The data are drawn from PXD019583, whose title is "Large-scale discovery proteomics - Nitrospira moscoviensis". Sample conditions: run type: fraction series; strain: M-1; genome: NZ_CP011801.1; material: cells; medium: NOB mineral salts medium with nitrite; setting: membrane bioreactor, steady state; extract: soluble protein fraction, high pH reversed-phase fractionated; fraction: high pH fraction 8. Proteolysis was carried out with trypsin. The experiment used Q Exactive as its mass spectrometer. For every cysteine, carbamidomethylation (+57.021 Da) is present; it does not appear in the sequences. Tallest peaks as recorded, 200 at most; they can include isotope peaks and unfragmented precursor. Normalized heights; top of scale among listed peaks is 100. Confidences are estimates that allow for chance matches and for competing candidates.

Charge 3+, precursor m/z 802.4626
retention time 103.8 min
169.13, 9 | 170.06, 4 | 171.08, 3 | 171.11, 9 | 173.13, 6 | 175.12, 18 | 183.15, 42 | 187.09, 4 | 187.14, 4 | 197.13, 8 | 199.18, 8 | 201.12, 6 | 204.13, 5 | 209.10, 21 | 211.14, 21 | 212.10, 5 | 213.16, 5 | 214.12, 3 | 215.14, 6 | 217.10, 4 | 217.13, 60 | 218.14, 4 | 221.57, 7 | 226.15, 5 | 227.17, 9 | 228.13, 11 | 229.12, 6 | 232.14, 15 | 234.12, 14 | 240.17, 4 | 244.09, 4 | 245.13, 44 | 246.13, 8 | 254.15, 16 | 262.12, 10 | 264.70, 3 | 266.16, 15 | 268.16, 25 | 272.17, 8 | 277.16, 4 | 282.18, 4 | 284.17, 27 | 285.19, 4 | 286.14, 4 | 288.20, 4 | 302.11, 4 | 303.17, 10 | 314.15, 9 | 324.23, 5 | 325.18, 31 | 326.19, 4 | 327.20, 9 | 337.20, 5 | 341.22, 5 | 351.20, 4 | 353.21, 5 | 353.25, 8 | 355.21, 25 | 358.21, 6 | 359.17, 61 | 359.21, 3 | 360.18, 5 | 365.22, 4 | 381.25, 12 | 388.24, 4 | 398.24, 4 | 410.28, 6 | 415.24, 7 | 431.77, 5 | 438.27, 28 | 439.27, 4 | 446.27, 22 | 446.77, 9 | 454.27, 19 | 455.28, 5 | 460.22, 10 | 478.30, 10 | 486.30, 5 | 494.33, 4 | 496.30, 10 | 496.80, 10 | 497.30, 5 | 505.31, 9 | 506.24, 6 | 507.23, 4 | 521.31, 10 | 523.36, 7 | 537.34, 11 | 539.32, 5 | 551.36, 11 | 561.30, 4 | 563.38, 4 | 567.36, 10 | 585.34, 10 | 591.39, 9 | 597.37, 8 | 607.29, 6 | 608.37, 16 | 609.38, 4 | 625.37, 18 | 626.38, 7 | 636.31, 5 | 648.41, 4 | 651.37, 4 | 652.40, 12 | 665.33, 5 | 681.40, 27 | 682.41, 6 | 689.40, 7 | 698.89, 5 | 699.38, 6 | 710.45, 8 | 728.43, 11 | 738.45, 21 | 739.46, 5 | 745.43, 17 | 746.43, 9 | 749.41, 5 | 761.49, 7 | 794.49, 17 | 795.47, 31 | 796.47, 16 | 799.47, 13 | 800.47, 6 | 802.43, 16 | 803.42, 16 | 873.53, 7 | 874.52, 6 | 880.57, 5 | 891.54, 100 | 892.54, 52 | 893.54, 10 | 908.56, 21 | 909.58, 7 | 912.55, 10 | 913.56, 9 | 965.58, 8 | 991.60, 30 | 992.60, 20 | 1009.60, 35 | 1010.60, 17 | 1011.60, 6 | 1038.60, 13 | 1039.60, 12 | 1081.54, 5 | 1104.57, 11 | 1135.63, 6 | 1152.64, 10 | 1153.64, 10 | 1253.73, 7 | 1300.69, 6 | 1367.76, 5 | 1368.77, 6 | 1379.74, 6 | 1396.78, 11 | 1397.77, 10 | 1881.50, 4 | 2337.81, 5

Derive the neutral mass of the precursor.
2404.366 Da = 3 × (m/z − 1.00728).

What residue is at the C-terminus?
Lysine [K].

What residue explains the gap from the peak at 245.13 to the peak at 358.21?
Spacing 113.08 -> leucine or isoleucine (L/I), residue mass 113.08.

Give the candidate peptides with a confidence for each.
FPIGPILGITPFNFPLNLVAHK - probable

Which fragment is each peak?
y2	284.17
y3	355.21
y4	454.27
y5	567.36
y6	681.40
y7	794.49
y8	891.54
y8(2+)	446.27
y9	1038.60
y10	1152.64
y12	1396.78
y12(2+)	698.89
y13(2+)	749.41
b2	245.13
b3	358.21
b4	415.24
b6	625.37
b7	738.45
b8	795.47
b9	908.56
b10	1009.60
b12	1253.73
b13	1367.76
y2-H2O	266.16
y3-H2O	337.20
y8-NH3	874.52
y10-NH3	1135.63
y12-NH3	1379.74
b10-H2O	991.60
a2	217.13
a6	597.37
a7	710.45
a9	880.57
internal IG	171.11
internal PI-CO	183.15
internal IT-CO	187.14
internal IT-H2O	197.13
internal IL-CO	199.18
internal AH	209.10
internal PI	211.14
internal LV	213.16
internal IT	215.14
internal IL	227.17
internal LN	228.13
internal FN-CO	234.12
internal FN	262.12
internal PIG	268.16
internal PIL	324.23
internal PLN	325.18
internal NLV	327.20
internal LNL	341.22
internal PFN	359.17
internal PIGP	365.22
internal IGPI	381.25
internal NLVA	398.24
internal PLNL	438.27
internal TPFN	460.22
internal PIGPI	478.30
internal PILGI	494.33
internal PFNF	506.24
internal PLNLV	537.34
internal PIGPIL	591.39
internal PLNLVA	608.37
a2+i	218.14
b2+i	246.13
internal PLN+i	326.19
internal PFN+i	360.18
internal PLNL+i	439.27
y8(2+)+i	446.77
internal PLNLVA+i	609.38
b6+i	626.38
y6+i	682.41
b7+i	739.46
y8+i	892.54
y8+2i	893.54
b10-H2O+i	992.60
b10+i	1010.60
b10+2i	1011.60
y9+i	1039.60
y10+i	1153.64
b13+i	1368.77

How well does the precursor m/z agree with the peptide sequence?
Compared with the calculated m/z (802.4630), the error amounts to -0.5 ppm.

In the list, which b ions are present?
b2, b3, b4, b6, b7, b8, b9, b10, b12 and b13.

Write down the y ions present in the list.
y2, y3, y4, y5, y6, y7, y8, y9, y10, y12 and y13.

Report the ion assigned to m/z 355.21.
It is y3 at m/z 355.21: the last 3 residues (AHK), charge 1+.